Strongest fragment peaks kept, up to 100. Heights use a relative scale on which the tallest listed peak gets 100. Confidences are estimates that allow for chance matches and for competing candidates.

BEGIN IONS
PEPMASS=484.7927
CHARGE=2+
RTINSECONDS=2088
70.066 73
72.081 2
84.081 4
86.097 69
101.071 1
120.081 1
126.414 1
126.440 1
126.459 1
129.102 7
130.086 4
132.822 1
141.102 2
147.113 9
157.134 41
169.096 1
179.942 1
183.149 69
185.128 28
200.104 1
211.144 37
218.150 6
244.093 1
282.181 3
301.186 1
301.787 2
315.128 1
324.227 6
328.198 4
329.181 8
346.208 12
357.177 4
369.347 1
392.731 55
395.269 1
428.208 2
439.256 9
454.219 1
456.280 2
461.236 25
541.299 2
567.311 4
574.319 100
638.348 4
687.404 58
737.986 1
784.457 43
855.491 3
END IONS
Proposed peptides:
- IAPLLDQAK (0.99)
Modified residues: none
Precursor mass error: +0.6 ppm
Intensity explained: 97%
Cleavages seen: 8 of 8
Species: Sordaria macrospora
Measured neutral mass: 967.571 Da
Residues whose order the peaks leave open: none
Peak labels:
y(1)	147.113
y(2)	218.150
y(3)	346.208
y(4)	461.236
y(5)	574.319
y(6)	687.404
y(7)	784.457
y(7) 2+	392.731
y(8)	855.491
b(2)	185.128
b(3)	282.181
b(4)	395.269
y(1)-H2O	129.102
y(1)-NH3	130.086
y(3)-H2O	328.198
y(3)-NH3	329.181
a(2)	157.134
int AP-CO	141.102
int AP	169.096
int PL-CO	183.149
int QA	200.104
int PL	211.144
int DQ	244.093
int DQA	315.128
int PLL	324.227
int LDQ	357.177
int PLLD	439.256
int PLLDQ	567.311
int PLLDQA	638.348
immonium P	70.066
immonium K-NH3	84.081
immonium L/I	86.097
immonium Q	101.071

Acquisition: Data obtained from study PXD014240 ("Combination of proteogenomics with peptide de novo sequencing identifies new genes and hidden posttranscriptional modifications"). Sample species: Sordaria macrospora. The enzyme used for digestion was trypsin.